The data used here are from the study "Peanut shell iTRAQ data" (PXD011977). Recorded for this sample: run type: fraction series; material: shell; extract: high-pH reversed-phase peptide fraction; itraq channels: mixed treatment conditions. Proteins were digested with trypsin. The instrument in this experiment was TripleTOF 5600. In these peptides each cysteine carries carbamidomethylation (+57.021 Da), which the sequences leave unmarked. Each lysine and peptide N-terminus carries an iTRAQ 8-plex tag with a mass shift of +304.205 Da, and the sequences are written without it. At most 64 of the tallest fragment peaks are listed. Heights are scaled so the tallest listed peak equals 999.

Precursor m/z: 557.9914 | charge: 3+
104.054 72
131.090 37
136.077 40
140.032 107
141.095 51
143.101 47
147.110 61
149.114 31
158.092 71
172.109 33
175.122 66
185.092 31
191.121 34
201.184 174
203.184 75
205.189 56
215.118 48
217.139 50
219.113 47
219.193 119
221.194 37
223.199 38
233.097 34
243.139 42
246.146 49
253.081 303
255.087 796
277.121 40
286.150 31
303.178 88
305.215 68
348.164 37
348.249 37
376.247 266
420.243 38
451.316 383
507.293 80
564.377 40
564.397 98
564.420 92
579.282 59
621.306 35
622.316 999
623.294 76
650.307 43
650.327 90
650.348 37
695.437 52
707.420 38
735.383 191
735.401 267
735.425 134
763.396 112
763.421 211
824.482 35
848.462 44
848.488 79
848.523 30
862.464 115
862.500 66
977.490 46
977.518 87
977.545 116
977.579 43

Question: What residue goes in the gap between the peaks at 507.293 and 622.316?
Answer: A residue mass of 115.027, that of aspartate (D), matches the observed gap of 115.023.

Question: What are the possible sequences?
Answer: AMDLLEMLK [high, 99%]

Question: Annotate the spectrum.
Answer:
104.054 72 immonium M
131.090 37 unassigned
136.077 40 unassigned
140.032 107 unassigned
141.095 51 unassigned
143.101 47 unassigned
147.110 61 unassigned
149.114 31 unassigned
158.092 71 unassigned
172.109 33 unassigned
175.122 66 unassigned
185.092 31 unassigned
191.121 34 unassigned
201.184 174 unassigned
203.184 75 unassigned
205.189 56 unassigned
215.118 48 unassigned
217.139 50 unassigned
219.113 47 unassigned
219.193 119 unassigned
221.194 37 unassigned
223.199 38 unassigned
233.097 34 unassigned
243.139 42 unassigned
246.146 49 unassigned
253.081 303 unassigned
255.087 796 unassigned
277.121 40 unassigned
286.150 31 unassigned
303.178 88 unassigned
305.215 68 unassigned
348.164 37 unassigned
348.249 37 a1
376.247 266 b1
420.243 38 unassigned
451.316 383 y1
507.293 80 b2
564.377 40 unassigned
564.397 98 y2
564.420 92 unassigned
579.282 59 unassigned
621.306 35 unassigned
622.316 999 b3
623.294 76 unassigned
650.307 43 unassigned
650.327 90 unassigned
650.348 37 unassigned
695.437 52 y3
707.420 38 unassigned
735.383 191 unassigned
735.401 267 b4
735.425 134 unassigned
763.396 112 unassigned
763.421 211 unassigned
824.482 35 y4
848.462 44 unassigned
848.488 79 b5
848.523 30 unassigned
862.464 115 unassigned
862.500 66 unassigned
977.490 46 unassigned
977.518 87 b6
977.545 116 unassigned
977.579 43 unassigned

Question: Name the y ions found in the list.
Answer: y1, y2, y3 and y4.

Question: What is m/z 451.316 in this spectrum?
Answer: m/z: 451.316 | Ion: y1 | Description: the last residue (K), charge 1+

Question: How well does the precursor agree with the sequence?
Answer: By calculation the m/z is 557.9926, which means an error of -2.2 ppm.

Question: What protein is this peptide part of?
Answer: PP2A regulatory subunit TAP46 (Ahy_A07g034117, A0A445BSB9), residues 205 to 213.